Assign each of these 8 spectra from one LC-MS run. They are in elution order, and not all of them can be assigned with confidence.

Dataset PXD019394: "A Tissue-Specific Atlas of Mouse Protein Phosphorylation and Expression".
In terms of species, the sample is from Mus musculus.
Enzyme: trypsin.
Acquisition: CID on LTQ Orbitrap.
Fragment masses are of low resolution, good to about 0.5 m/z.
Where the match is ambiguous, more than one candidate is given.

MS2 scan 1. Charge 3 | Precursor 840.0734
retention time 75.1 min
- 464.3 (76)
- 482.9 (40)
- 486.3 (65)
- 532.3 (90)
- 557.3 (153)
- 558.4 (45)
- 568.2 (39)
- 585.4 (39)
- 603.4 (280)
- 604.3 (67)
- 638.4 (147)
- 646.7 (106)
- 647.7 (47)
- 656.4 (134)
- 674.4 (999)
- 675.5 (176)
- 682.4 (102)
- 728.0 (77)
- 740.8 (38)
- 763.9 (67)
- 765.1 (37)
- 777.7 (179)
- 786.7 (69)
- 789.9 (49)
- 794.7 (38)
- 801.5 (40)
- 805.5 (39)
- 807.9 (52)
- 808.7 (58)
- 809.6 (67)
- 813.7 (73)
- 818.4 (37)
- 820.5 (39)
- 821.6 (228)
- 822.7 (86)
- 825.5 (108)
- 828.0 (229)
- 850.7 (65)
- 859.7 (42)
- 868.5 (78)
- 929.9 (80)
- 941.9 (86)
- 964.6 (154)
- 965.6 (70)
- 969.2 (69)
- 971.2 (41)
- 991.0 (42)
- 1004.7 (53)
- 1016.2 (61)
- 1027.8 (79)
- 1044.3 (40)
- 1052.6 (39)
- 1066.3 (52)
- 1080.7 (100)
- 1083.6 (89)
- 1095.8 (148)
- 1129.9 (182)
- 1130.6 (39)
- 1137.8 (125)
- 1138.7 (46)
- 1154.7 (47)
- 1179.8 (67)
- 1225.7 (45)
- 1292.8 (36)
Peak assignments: 464.3 y3 | 682.4 b12^2 | 825.5 b15^2 | 868.5 y6 | 971.2 b17^2 | 1080.7 b9 | 1083.6 y8 | 1129.9 y19-H2O^2 | 1137.8 y9-NH3 | 1154.7 y9 | 1179.8 b10 | 1225.7 y10 | 1292.8 b11
Call: IQVTTDMYQVLAANTYQLEC[Carbamidomethyl]R at M+1
Match confidence: favoured, 75%
Close rivals: something unlisted (outside chance, 25%)

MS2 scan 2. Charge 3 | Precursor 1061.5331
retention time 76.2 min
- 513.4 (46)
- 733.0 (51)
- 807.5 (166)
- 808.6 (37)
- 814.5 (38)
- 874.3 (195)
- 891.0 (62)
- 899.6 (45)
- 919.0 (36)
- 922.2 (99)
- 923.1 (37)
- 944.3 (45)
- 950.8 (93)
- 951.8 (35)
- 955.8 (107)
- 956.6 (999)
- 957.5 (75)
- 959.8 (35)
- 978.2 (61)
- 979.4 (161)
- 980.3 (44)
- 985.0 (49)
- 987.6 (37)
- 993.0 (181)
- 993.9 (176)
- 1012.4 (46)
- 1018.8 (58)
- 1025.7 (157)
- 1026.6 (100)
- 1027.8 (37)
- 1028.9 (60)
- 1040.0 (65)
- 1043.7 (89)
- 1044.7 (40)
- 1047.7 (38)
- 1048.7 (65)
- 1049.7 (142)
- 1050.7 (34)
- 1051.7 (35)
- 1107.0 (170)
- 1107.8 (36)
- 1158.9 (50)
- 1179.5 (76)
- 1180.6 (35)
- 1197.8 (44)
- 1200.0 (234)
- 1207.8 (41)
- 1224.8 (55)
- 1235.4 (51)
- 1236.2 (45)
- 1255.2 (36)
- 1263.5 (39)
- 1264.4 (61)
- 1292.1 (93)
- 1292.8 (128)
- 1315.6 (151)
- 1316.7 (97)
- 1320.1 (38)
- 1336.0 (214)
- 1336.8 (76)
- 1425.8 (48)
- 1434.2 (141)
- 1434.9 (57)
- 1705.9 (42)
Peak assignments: 814.5 y15^2 | 950.8 y28-H2O^3 or y28-NH3^3 | 956.6 y28^3 | 993.0 y19^2 | 1049.7 y20^2 | 1107.0 y21^2 | 1200.0 y22^2 | 1264.4 y24^2 | 1292.8 y25^2 | 1336.0 y26^2 | 1434.2 y28^2
Call: EWPVSGGAWN[Deamidated]LGAQTYPEIIITGHADGTIK
Match confidence: uncertain, 40%
Close rivals: EWPVSGGAWNLGAQTYPEIIITGHADGTIK at M+1 (outside chance, 30%); EWPVSGGAWNLGAQ[Deamidated]TYPEIIITGHADGTIK (outside chance, 15%); something unlisted (outside chance, 15%)
Protein's organism: Mus musculus

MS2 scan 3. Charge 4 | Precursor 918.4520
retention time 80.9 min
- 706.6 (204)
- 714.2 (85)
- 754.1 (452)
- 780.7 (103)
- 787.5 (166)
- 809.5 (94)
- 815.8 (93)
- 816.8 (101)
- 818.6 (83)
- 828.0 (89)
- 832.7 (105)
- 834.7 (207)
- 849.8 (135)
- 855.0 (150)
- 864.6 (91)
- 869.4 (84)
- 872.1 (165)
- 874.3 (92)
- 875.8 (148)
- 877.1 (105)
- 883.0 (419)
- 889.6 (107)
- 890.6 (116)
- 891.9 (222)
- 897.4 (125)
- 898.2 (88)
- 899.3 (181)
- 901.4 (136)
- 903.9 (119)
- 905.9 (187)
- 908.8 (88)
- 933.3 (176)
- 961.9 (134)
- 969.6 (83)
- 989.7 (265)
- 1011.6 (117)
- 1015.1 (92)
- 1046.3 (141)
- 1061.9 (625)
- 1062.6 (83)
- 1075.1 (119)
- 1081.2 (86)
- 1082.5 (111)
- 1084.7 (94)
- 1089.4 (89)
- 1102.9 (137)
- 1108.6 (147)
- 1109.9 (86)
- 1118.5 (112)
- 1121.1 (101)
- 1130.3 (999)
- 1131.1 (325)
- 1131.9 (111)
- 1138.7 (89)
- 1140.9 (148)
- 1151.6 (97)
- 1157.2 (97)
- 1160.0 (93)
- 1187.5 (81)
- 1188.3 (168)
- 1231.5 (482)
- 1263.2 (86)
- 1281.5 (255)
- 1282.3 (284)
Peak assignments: 706.6 b13^2 | 754.1 y20^3 | 787.5 b7 | 874.3 b8 | 989.7 y17^2 | 1108.6 b10 | 1130.3 y20^2 | 1187.5 y21^2 | 1231.5 y22^2
Call: AFKPETISSFTSDPALLSFAEYFC[Carbamidomethyl]KPTVSM[Oxidation]GPK at M+1
Match confidence: secure, 99%
Monoisotopic mass: 3668.7783 Da | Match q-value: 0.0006 | Protein's organism: Mus musculus

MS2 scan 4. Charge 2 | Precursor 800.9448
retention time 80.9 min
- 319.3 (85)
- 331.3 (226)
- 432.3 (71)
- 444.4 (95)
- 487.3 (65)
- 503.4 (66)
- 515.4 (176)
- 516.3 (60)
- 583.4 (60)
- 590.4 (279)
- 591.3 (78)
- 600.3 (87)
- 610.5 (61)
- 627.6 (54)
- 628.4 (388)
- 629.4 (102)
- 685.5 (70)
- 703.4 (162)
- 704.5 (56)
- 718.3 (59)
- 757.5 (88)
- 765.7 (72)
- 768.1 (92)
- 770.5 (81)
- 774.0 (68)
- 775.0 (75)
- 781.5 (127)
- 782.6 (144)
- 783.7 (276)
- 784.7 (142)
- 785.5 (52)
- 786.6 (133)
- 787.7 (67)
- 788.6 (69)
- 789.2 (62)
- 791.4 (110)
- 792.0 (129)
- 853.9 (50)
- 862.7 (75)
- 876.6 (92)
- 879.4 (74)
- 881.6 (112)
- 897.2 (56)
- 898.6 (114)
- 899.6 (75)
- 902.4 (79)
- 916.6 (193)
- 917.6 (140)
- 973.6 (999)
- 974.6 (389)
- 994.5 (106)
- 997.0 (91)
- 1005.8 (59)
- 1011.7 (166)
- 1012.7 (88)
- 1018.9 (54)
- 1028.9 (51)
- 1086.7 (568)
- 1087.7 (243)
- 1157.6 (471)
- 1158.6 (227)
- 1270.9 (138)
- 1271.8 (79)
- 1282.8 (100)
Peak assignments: 319.3 y3 | 331.3 b3 | 432.3 y4 | 444.4 b4 | 503.4 y5 | 515.4 b5 | 516.3 b5 iso1 | 590.4 y6 | 591.3 y6 iso1 | 610.5 b6-H2O | 628.4 b6 | 629.4 b6 iso1 | 703.4 y7 | 704.5 y7 iso1 | 781.5 b8-H2O | 792.0 parent-H2O^2 | 881.6 b9-NH3 | 898.6 b9 or y9-H2O | 916.6 y9 | 917.6 y9 iso1 | 973.6 y10 | 974.6 y10 iso1 | 1011.7 b10 | 1012.7 b10 iso1 | 1086.7 y11 | 1087.7 y11 iso1 | 1157.6 y12 | 1158.6 y12 iso1 | 1270.9 y13 | 1271.8 y13 iso1 | 1282.8 b13
Call: C[Carbamidomethyl]GLLALGNVISALGDK
Match confidence: secure, 99%
Monoisotopic mass: 1599.8654 Da | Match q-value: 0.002 | Protein's organism: Mus musculus

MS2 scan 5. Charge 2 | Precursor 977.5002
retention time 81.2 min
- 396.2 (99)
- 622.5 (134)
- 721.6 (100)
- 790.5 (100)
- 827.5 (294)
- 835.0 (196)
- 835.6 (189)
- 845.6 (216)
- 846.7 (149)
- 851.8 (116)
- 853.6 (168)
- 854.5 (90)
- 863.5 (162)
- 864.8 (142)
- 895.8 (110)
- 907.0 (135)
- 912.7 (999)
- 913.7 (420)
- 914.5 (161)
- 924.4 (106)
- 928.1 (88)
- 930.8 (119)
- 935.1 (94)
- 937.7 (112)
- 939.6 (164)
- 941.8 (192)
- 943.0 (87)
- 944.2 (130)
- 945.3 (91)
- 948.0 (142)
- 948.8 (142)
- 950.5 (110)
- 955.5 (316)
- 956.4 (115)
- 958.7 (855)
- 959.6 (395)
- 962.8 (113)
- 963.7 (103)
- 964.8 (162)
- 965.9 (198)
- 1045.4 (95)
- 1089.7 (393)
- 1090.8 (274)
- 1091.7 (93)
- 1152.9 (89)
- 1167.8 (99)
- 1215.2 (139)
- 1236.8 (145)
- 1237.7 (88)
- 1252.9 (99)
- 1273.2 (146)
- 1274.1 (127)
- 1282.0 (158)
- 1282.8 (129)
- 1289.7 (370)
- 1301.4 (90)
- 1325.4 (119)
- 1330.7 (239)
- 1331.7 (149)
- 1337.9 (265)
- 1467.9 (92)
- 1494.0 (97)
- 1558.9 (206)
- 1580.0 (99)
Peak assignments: 622.5 y5 | 721.6 y6 | 790.5 y14^2 | 835.6 a7 | 863.5 b7 | 958.7 b8-H2O | 959.6 b8-H2O iso1 | 1089.7 y10 | 1090.8 y10 iso1 | 1236.8 y11 | 1237.7 y11 iso1 | 1330.7 b12 | 1331.7 b12 iso1 | 1337.9 y12 | 1580.0 y14
Call: EWGLETFLPSAVLQSM[Oxidation]K at M+2
Match confidence: uncertain, 50%
Close rivals: something unlisted (uncertain, 50%)

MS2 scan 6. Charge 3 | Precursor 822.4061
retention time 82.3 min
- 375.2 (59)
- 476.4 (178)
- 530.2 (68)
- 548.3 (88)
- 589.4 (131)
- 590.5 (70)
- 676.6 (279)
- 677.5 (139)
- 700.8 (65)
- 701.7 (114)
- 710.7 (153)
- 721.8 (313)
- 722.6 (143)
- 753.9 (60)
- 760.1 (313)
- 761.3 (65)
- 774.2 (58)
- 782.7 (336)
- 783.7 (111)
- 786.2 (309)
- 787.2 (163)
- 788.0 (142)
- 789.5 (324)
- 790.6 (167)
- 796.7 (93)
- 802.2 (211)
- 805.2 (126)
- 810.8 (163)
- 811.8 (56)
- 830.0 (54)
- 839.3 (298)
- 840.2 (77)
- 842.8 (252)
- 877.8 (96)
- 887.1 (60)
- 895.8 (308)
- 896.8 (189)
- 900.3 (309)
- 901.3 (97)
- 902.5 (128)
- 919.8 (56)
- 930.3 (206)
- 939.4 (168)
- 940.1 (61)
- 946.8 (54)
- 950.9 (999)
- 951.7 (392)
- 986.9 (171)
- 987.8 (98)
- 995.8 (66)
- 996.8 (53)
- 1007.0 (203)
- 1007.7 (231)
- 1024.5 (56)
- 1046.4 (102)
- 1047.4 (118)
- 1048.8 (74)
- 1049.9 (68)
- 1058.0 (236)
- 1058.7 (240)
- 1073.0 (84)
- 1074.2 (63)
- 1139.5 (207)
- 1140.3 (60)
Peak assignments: 375.2 y3 | 476.4 y4 | 589.4 y5 | 676.6 y6 | 677.5 y6 iso1 | 721.8 y13^2 | 782.7 b14^2 or b7 | 786.2 y14^2 | 789.5 y7 | 790.6 y7 iso1 | 830.0 b15-H2O^2 | 839.3 b15^2 | 842.8 y15^2 | 895.8 b16^2 or b8 | 900.3 y16^2 | 902.5 y8 | 930.3 b17-H2O^2 | 939.4 b17^2 | 950.9 y17^2 | 986.9 b18-H2O^2 | 995.8 b18^2 | 1024.5 b9 | 1046.4 b19^2 | 1058.0 y19^2 | 1139.5 y20^2
Call: TSYTLTDLEPGAEYIISITAER + a sodium ion in place of a proton (+21.982 Da) (site open)
Match confidence: probable, 90%
Protein's organism: Mus musculus

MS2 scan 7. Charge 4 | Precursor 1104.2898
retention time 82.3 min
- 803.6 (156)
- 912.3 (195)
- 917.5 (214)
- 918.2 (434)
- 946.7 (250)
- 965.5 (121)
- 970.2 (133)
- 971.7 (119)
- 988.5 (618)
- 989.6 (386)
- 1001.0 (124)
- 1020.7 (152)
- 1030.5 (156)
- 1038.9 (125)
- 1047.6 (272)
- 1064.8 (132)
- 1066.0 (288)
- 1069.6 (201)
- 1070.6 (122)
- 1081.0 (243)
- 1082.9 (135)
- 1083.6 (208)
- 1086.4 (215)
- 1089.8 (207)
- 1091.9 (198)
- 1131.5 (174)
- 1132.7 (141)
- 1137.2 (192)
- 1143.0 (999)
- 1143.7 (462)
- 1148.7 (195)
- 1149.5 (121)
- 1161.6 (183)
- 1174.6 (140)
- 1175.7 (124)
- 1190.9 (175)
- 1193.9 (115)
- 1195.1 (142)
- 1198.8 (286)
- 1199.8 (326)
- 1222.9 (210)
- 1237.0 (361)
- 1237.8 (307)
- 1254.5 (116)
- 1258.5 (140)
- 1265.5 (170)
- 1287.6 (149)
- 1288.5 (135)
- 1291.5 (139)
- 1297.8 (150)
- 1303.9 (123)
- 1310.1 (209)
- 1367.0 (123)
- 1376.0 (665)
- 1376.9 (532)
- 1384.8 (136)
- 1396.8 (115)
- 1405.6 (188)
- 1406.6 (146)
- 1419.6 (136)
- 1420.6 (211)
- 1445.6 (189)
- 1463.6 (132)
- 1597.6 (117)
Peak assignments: 988.5 b9 | 989.6 b9 iso1 | 1143.0 y30^3 | 1174.6 b10 | 1175.7 b10 iso1 | 1190.9 y11 | 1198.8 y21^2 | 1199.8 y32^3 | 1287.6 b11 | 1288.5 b11 iso1 | 1376.0 y24^2 | 1420.6 y13
Call: VQADEQFGIWLDSSSPEQTVPYLWSEETPTTPIGQAIHR at M+1
Match confidence: uncertain, 55%
Close rivals: VQADEQFGIWLDSSSPEQTVPYLWSEETPTTPIGQ[Deamidated]AIHR (outside chance, 5%); something unlisted (uncertain, 40%)

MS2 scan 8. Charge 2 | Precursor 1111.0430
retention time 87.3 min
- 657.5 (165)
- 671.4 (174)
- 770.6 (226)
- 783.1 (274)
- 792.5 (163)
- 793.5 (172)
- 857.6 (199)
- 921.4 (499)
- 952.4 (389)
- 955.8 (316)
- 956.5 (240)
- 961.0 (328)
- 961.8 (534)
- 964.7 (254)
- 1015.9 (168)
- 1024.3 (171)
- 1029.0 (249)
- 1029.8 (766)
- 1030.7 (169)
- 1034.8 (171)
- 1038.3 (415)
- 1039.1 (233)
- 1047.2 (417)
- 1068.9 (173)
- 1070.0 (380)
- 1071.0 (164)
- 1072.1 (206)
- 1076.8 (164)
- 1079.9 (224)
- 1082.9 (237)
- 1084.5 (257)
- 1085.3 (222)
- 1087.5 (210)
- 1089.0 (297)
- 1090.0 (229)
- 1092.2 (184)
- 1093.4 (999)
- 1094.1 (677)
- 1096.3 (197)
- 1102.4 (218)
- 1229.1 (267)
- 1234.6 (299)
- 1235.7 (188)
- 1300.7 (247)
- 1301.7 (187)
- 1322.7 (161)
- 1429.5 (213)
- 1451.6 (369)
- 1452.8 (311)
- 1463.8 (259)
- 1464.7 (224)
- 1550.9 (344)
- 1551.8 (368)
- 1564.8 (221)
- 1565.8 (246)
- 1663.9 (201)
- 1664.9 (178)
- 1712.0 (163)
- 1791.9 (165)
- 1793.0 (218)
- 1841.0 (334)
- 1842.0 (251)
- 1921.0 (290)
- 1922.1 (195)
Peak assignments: 657.5 y5 | 671.4 b5 | 783.1 b13^2 | 921.4 y7 | 961.0 y16^2 | 1029.8 y17^2 | 1038.3 b17^2 | 1102.4 parent-H2O^2 | 1234.6 y10 | 1235.7 y10 iso1 | 1300.7 b11 | 1301.7 b11 iso1 | 1451.6 b12 | 1452.8 b12 iso1 | 1463.8 y12 | 1464.7 y12 iso1 | 1550.9 y13 | 1551.8 y13 iso1 | 1564.8 b13 | 1565.8 b13 iso1 | 1663.9 y14 | 1664.9 y14 iso1 | 1712.0 b14 | 1791.9 y15 | 1793.0 y15 iso1 | 1841.0 b15 | 1842.0 b15 iso1 | 1921.0 y16 | 1922.1 y16 iso1
Call: YHEQLSTQSLIELFESFK with a sodium ion in place of a proton (+21.982 Da) (unlocalised)
Match confidence: probable, 90%